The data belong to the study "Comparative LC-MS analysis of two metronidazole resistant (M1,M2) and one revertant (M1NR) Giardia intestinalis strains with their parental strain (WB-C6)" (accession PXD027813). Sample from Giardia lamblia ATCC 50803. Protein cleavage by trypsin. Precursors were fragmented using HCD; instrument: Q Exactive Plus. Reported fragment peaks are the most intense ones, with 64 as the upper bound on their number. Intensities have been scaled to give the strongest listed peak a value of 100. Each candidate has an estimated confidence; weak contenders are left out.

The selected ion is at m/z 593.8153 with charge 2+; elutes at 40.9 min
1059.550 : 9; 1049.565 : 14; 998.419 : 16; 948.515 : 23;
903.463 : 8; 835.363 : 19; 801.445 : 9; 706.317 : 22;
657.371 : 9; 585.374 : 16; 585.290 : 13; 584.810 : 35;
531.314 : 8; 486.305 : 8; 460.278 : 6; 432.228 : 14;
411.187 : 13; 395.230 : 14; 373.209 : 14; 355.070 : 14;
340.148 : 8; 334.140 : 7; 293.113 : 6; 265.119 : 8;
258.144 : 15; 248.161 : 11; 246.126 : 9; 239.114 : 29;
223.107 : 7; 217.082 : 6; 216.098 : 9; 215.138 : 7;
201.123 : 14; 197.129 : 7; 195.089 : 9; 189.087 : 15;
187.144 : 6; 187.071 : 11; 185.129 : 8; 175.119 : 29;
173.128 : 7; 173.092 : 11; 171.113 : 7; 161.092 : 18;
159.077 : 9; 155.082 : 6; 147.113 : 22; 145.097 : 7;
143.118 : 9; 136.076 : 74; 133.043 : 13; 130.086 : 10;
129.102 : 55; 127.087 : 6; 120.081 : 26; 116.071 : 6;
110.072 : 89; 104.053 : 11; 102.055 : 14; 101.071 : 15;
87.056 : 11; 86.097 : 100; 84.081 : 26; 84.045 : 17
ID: HTFTDVPITR [very strong, 99%]
PTMs: none | Precursor mass error: +1.5 ppm | Matched intensity: 35% | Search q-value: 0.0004 | Observed mass: 1185.616 Da | Residues whose order the peaks leave open: T4-D5, P7-T9
Ions assigned: 86.097 (imm(L/I)), 110.072 (imm(H)), 120.081 (imm(F)), 175.119 (y_1), 239.114 (b_2), 486.305 (y_4), 584.810 (precursor-H2O²⁺), 585.374 (y_5), 801.445 (y_7), 948.515 (y_8), 1049.565 (y_9)